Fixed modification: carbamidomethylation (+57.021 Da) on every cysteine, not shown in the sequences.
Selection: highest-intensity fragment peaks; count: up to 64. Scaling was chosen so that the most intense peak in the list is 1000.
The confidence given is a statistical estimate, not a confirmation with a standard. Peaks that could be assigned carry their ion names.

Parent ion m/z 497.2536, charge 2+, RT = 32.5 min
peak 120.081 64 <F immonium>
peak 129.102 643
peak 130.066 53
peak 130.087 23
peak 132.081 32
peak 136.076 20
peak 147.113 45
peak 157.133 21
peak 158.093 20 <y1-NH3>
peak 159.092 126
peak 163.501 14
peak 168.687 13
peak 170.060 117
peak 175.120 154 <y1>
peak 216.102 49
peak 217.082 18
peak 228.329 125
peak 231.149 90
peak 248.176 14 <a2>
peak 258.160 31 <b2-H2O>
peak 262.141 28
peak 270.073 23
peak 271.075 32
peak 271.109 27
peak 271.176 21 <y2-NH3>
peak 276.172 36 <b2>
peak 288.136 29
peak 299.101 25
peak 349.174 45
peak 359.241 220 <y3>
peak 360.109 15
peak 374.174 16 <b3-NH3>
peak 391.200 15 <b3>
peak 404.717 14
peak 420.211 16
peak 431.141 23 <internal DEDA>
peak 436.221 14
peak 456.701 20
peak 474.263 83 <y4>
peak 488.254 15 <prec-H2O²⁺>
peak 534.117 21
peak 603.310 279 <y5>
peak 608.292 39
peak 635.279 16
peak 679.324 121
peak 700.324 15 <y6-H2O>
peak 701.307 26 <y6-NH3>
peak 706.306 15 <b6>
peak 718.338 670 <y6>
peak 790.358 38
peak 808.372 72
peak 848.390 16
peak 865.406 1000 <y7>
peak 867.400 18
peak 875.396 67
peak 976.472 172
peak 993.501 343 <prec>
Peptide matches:
1. KFDEDAIR	99%
PTMs: none
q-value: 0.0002
Precursor neutral mass: 992.493 Da

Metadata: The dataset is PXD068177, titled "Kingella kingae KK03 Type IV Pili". The sample derives from Kingella kingae PYKK081. Proteomic identification of proteins in purified type IV pili from wild-type Kingella kingae strain KK03, used to find the minor pilins that make up the pilus. A single pilus preparation was analysed; the rest of the study used genetics, adherence, motility and transformation assays. Recorded for this sample: strain: KK03; genotype: wild type; material: purified type IV pili; medium: chocolate agar. Proteins were proteolysed with trypsin. Measured on Orbitrap Exploris 480.